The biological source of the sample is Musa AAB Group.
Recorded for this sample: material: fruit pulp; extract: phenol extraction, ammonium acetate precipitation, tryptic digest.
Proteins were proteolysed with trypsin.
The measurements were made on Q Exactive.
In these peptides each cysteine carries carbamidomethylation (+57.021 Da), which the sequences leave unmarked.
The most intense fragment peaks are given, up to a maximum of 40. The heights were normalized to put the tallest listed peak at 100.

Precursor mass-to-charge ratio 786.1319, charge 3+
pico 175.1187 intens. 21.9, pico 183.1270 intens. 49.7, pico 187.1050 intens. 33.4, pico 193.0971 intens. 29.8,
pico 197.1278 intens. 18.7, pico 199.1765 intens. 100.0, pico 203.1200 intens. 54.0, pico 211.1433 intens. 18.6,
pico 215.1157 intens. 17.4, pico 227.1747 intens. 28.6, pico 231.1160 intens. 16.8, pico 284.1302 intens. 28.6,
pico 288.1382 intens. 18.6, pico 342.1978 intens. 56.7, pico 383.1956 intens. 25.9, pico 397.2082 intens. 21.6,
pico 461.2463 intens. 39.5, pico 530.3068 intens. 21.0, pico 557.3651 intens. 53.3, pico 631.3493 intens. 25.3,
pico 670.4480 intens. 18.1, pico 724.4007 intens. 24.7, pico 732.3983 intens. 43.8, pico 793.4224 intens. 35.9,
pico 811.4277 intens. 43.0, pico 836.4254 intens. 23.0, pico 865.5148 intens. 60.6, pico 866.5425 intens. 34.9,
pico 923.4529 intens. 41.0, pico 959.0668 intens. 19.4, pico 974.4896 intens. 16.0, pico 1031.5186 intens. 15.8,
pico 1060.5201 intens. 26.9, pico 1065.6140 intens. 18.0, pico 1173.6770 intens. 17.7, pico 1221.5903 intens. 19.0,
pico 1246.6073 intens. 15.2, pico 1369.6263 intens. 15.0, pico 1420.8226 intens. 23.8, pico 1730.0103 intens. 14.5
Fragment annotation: 557.3651 y5 | 670.4480 y6 | 1420.8226 y14 | 1730.0103 y17 | 865.5148 y17++ | 1065.6140 y21++ | 227.1747 b2 | 342.1978 b3 | 199.1765 a2
Call: LIDVSVPVIGGHDGITILPLLSK 90%
Modified residues: none | Calculated monoisotopic mass: 2355.3777 Da | Bonds covered: 6 of 22 | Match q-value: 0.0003 | Source protein: malate dehydrogenase (GSMUA_328180.1, A0A804L0C9) | Residues: 259-281 | Precursor neutral mass: 2355.374 Da